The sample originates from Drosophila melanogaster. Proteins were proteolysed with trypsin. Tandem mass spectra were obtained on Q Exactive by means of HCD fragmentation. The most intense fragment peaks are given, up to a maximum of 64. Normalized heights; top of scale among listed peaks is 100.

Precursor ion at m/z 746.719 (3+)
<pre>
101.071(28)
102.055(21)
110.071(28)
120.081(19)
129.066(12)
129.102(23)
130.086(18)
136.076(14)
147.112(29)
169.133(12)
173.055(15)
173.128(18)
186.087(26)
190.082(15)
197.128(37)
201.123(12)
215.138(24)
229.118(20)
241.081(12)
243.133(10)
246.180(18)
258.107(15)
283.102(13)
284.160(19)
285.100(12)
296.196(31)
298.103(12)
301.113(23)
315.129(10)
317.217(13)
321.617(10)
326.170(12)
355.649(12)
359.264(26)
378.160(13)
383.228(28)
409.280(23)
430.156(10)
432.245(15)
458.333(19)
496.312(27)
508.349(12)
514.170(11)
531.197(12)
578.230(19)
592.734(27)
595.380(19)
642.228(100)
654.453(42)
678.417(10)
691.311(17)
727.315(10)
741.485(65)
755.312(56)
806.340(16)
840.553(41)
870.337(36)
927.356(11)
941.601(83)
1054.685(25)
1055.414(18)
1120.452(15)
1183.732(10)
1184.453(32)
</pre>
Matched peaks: b6 = 642.228, y9 = 941.601, y7 = 741.485, b7 = 755.312, y6 = 654.453, y8 = 840.553, internal PV = 197.128, b8 = 870.337, b11 = 1184.453, internal PVV = 296.196, y1 = 147.112, internal VSPV = 383.228, H immonium = 110.071, Q immonium = 101.071, b11^2+ = 592.734, internal GQ = 186.087, y3 = 359.264, y10 = 1054.685, internal IT = 215.138, internal DGQ = 301.113, y1-18 = 129.102, internal PVVL = 409.280, E immonium = 102.055, internal ID = 229.118, internal VSP = 284.160, y4 = 458.333, b6-64 = 578.230, b10 = 1055.414, internal TV-28 = 173.128, y1-17 = 130.086, y2 = 246.180, b7-64 = 691.311, b8-64 = 806.340, internal DG = 173.055, internal QE = 258.107, b7^2+ = 378.160, internal TV = 201.123, internal PV-28 = 169.133, b2 = 285.100, internal PVVLV = 508.349, b9 = 927.356, b5 = 514.170, internal GQE = 315.129, y11 = 1183.732, a7 = 727.315, internal DGQE = 430.156, b6^2+ = 321.617, internal EI = 243.133
Rank 1: HM[+15.9949]DGGQIDGQEITVSPVVLVK
Estimated confidence: 99%
Competing matches: -
PTMs: oxidation on M2
Elemental formula: C96H160N26O33S
Bond coverage: 16 of 20
Observed mass: 2237.135 Da
Residues whose order the peaks leave open: H1-M2, D3-G5, P16-V17